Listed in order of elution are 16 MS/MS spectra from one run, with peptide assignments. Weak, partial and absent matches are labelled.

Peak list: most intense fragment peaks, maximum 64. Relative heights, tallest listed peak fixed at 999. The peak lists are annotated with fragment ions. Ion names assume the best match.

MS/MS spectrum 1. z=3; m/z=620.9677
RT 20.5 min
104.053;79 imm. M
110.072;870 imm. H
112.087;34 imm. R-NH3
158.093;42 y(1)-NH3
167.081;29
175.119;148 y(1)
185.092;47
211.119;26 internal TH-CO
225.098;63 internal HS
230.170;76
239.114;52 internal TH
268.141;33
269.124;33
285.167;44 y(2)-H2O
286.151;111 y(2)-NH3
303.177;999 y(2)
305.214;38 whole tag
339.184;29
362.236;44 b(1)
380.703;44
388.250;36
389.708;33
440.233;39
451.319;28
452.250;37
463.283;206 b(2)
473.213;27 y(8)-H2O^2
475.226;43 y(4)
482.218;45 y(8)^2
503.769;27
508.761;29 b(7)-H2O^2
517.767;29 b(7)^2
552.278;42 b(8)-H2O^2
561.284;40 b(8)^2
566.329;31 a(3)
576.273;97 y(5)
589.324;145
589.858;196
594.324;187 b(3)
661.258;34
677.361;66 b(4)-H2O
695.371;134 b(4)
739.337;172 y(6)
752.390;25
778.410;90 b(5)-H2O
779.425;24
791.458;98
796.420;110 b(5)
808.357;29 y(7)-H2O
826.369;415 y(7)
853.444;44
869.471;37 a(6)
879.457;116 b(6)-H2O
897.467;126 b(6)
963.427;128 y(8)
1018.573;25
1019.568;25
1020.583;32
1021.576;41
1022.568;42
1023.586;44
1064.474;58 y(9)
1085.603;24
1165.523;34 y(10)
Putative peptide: (tmtpro)-GTMTTTHSYTGDQR via the M+1 peak - 99%
Bond coverage: 12 of 13

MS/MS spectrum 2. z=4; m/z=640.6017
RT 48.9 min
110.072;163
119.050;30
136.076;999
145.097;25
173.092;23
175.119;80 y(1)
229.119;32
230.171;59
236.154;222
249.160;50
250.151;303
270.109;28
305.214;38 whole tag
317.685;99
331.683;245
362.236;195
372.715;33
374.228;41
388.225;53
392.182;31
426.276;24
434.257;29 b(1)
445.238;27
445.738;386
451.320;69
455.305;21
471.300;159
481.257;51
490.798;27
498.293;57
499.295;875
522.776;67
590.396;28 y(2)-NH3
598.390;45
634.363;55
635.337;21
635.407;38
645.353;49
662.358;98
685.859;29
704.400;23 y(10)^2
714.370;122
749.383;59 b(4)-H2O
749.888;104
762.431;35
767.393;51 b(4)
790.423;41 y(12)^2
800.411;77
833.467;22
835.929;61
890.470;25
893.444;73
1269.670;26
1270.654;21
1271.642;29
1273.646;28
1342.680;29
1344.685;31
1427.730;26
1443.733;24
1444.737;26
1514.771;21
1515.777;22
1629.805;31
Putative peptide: (tmtpro)-EMTTIVGDGTTQEAVNK(tmtpro)R via the M+1 peak - 75%

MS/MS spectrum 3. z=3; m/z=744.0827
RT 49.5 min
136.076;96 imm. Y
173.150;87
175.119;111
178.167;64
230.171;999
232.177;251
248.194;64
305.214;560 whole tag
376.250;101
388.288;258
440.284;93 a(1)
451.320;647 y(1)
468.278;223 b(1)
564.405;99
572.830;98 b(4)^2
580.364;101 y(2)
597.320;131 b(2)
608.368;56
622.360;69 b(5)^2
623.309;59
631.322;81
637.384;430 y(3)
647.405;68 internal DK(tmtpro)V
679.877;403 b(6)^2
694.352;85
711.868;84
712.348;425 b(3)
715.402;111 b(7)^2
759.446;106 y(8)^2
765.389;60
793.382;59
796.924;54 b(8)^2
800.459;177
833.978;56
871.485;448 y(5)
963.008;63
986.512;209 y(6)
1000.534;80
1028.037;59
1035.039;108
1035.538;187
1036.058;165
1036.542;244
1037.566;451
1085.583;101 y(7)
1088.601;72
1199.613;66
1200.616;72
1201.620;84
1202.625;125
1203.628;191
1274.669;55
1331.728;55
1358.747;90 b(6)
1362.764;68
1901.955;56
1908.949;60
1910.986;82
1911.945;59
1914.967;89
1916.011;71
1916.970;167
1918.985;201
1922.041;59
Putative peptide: (tmtpro)-YEDK(tmtpro)VDAYGEK(tmtpro) via the M+1 peak - 99%
Bond coverage: 10 of 10

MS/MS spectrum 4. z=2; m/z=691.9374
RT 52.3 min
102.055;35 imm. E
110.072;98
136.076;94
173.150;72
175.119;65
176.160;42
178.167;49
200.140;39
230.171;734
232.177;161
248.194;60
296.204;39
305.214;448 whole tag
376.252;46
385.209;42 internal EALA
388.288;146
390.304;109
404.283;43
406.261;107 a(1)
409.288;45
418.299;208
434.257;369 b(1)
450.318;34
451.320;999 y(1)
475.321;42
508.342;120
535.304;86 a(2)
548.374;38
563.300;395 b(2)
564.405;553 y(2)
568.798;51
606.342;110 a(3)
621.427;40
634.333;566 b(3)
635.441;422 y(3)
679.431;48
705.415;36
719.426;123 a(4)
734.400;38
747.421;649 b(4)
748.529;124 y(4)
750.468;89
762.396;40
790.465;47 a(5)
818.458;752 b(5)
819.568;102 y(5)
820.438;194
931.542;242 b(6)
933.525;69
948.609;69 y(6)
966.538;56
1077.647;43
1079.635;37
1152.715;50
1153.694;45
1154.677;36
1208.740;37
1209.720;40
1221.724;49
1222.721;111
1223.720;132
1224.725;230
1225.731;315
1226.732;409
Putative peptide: (tmtpro)-EEALAIK(tmtpro) via the M+1 peak - 99%
Bond coverage: 6 of 6

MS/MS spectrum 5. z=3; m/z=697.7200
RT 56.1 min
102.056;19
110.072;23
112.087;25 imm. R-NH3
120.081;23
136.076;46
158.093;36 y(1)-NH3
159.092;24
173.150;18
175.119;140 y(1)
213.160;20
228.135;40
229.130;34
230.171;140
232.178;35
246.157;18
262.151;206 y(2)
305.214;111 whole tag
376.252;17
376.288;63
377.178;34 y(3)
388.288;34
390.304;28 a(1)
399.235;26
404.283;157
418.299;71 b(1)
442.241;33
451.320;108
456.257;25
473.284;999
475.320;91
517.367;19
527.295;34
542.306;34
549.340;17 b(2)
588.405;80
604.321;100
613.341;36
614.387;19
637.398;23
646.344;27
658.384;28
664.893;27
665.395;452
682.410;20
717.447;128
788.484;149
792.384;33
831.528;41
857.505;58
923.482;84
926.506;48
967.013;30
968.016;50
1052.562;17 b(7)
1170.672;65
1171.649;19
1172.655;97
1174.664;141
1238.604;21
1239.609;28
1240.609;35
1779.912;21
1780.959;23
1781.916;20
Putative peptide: (tmtpro)-IMTSTVDIK(tmtpro)DDSR via the M+2 peak - 75%

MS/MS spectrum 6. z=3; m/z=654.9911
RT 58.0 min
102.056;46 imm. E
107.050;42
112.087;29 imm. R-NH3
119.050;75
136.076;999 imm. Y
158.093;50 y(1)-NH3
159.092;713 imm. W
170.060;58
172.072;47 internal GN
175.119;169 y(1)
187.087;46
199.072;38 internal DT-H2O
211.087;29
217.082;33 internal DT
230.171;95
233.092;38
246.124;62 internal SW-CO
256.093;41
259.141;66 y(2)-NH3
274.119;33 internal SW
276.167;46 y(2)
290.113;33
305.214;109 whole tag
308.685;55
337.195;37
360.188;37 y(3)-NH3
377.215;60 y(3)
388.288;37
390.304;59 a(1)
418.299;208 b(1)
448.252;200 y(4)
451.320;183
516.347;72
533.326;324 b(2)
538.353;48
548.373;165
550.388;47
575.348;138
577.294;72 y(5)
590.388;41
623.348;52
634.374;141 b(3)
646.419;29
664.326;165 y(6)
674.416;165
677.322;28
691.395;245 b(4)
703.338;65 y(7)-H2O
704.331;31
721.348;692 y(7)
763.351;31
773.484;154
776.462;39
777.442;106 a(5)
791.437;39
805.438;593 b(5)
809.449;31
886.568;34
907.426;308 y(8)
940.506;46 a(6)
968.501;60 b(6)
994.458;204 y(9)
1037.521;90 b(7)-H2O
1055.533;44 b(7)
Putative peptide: (tmtpro)-LDTGNYSWGSEATTR via the M+1 peak - 99%
Bond coverage: 14 of 14

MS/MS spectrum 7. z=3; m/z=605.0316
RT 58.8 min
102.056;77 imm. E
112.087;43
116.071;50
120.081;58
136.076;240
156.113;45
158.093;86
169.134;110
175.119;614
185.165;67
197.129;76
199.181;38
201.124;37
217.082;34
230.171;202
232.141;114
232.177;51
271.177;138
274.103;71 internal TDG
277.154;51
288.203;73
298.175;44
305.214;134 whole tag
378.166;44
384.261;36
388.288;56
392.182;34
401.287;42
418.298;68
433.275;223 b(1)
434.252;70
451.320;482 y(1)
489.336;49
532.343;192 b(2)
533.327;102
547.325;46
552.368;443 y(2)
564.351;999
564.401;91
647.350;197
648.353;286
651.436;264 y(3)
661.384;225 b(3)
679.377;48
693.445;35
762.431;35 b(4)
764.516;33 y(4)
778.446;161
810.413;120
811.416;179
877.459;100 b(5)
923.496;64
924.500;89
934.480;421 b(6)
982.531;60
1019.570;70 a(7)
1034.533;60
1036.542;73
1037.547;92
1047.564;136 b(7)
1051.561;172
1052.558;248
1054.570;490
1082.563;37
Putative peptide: (tmtpro)-QVETDGLIVTK(tmtpro) via the M+2 peak - 99%
Bond coverage: 10 of 10

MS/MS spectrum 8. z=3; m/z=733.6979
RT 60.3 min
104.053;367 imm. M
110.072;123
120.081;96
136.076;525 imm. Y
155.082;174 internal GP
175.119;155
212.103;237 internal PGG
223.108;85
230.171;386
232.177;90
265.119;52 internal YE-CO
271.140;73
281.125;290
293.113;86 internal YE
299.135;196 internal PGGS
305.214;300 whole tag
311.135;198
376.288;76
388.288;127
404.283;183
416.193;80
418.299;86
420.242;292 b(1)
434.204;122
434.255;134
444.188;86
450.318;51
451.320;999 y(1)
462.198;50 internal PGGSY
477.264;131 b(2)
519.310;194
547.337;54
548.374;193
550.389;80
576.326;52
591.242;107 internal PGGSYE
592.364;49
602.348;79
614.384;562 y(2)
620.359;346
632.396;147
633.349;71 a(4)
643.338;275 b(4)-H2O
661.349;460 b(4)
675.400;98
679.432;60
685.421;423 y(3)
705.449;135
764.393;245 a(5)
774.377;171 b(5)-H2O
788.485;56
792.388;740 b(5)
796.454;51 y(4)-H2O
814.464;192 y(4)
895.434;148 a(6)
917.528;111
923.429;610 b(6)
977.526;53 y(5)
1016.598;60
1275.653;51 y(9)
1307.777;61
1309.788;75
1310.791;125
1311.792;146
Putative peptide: (tmtpro)-N(deam)GPSMMPGGSYEAYK(tmtpro) via the M+1 peak - 85%
Bond coverage: 10 of 14

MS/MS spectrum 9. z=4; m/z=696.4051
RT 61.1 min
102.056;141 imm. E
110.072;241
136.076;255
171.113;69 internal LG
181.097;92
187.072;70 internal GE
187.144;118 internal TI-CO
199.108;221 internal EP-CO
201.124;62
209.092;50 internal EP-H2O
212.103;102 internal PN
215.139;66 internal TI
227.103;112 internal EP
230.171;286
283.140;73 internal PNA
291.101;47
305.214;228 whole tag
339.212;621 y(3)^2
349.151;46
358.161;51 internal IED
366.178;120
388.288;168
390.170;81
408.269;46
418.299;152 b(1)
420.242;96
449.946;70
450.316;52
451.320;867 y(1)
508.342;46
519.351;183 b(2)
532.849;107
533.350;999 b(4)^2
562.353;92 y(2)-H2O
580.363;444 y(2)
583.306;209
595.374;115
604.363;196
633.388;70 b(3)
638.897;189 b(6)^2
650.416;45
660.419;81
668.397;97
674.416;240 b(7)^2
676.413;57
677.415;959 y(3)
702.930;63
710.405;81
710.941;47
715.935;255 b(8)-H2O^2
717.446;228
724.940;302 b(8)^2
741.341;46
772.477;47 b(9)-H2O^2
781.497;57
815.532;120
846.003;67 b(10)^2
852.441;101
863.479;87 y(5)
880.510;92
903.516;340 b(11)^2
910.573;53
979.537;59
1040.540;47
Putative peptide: (tmtpro)-LTNK(tmtpro)PNATIEDLGEPEK(tmtpro) via the M+1 peak - 99%
Bond coverage: 13 of 16

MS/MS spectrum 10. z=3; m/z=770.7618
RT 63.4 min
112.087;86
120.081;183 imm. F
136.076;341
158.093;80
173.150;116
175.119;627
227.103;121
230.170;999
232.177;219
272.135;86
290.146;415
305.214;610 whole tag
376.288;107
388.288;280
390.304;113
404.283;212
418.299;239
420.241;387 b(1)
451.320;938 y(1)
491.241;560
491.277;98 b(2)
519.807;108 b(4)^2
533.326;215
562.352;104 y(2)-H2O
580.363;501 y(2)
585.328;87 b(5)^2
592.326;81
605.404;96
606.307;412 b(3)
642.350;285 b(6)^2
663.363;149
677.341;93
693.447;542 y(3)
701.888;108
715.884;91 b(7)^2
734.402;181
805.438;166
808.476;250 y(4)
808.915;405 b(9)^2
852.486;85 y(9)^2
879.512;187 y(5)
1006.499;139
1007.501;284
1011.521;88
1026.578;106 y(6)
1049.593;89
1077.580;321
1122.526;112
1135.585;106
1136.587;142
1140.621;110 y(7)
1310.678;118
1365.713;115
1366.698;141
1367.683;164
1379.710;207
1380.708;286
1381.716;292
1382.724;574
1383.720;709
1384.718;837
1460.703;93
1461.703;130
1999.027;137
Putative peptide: (tmtpro)-DADK(tmtpro)MNFADIEK(tmtpro) via the M+1 peak - 99%
Bond coverage: 11 of 11

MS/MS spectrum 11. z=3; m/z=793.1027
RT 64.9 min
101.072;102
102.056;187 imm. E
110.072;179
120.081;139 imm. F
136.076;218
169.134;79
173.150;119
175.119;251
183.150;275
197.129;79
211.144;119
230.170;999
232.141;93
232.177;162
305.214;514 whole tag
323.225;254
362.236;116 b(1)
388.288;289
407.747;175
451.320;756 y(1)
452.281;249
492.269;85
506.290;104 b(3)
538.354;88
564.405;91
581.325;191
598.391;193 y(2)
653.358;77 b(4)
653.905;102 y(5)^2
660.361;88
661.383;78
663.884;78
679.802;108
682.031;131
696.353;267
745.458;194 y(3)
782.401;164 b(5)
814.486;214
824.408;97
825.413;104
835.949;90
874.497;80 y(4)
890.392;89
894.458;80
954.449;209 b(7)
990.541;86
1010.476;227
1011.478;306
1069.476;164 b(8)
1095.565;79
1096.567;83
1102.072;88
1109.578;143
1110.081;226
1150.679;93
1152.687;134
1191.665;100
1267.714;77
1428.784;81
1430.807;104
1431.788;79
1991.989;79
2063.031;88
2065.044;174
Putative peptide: (tmtpro)-GGSFEGDDK(tmtpro)EFFK(tmtpro) via the M+2 peak - 99%
Bond coverage: 10 of 12

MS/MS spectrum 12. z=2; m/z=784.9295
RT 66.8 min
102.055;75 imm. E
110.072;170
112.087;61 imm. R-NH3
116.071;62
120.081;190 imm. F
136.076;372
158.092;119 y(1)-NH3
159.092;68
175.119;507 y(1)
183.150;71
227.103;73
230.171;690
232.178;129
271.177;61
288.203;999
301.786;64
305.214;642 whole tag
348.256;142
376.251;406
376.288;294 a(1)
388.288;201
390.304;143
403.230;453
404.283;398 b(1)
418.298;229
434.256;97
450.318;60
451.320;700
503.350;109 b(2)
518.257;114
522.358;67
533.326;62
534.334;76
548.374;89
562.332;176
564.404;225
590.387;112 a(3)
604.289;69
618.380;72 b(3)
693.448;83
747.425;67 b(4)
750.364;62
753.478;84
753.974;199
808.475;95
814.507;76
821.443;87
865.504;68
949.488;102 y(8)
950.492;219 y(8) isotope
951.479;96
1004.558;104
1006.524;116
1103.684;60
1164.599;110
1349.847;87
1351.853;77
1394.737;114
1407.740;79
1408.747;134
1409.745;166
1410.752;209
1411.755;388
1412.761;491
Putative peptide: (tmtpro)-VVDELSPSNFR via the M+2 peak - 60%

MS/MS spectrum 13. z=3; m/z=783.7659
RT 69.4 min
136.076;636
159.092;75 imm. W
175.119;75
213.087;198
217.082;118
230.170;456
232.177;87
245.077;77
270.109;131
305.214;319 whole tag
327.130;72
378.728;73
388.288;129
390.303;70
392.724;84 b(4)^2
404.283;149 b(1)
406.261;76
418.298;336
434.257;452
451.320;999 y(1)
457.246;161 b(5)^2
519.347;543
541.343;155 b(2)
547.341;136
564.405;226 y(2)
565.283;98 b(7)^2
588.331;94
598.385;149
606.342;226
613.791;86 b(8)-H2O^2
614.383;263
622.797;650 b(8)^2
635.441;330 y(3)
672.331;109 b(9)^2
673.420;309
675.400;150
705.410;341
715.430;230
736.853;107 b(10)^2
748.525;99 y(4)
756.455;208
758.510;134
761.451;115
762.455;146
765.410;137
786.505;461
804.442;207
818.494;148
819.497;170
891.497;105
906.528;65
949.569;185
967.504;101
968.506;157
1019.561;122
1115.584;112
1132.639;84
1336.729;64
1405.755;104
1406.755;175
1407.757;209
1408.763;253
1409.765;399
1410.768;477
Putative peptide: (tmtpro)-VHGWETDDVEQIAIK(tmtpro) via the M+1 peak - 99%
Bond coverage: 12 of 14

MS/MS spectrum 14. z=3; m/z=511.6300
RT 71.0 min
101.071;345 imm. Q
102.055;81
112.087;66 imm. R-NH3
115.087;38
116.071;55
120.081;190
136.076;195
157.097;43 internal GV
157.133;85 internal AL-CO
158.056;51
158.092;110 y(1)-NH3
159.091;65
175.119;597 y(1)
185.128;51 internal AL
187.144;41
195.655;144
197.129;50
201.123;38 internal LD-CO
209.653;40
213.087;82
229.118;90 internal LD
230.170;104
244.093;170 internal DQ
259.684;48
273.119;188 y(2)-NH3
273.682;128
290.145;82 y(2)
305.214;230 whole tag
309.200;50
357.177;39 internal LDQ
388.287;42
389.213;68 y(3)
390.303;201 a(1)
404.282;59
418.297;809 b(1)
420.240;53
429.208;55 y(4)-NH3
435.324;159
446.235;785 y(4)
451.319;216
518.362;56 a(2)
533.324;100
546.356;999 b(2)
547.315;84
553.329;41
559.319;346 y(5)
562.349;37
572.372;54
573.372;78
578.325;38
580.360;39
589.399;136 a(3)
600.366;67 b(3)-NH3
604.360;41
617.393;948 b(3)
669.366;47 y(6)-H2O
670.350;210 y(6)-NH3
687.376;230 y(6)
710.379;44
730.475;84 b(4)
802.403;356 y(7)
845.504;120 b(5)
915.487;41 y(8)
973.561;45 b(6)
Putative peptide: (tmtpro)-IQALDQLGVDR via the M+1 peak - 99%
Bond coverage: 10 of 10

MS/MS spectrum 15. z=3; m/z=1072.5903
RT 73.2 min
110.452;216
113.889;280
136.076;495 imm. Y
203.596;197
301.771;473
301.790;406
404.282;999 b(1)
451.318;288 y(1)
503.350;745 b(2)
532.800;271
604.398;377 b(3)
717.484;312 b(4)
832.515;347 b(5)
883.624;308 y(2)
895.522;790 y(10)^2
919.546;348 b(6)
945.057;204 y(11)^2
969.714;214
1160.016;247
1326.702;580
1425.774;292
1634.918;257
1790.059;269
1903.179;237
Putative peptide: (tmtpro)-VVTIDSYEDVPTYSEESLK(tmtpro)K(tmtpro) via the M+1 peak - 99%
Bond coverage: 10 of 19

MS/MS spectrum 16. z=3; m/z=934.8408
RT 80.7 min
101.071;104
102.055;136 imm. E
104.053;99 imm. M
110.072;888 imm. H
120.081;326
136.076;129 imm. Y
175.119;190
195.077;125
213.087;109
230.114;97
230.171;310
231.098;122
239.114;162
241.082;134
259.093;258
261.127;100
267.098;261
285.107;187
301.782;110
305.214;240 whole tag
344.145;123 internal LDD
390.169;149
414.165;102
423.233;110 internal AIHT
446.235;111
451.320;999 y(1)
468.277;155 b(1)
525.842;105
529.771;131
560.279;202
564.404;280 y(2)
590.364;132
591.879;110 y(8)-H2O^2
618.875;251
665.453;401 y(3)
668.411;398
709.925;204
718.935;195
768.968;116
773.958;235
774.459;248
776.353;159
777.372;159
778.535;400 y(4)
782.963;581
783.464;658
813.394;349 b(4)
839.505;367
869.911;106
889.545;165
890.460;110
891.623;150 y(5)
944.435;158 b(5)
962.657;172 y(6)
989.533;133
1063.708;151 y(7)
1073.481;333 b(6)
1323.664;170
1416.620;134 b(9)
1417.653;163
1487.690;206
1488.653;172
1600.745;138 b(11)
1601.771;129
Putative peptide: (tmtpro)-YTEDMELDDAIHTAILTLK(tmtpro) via the M+2 peak - 99%
Bond coverage: 13 of 18

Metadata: Sample origin: Arabidopsis thaliana. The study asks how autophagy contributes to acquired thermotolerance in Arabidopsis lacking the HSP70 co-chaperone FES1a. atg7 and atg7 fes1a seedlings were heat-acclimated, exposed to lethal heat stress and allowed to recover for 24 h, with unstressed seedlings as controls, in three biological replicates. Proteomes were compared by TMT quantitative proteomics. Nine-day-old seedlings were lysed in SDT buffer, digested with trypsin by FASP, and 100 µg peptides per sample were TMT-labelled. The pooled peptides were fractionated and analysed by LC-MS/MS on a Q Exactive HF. Recorded for this sample: material: seedlings; medium: MS solid medium. Digest: trypsin. Note that the data were acquired on Q Exactive HF with HCD fragmentation.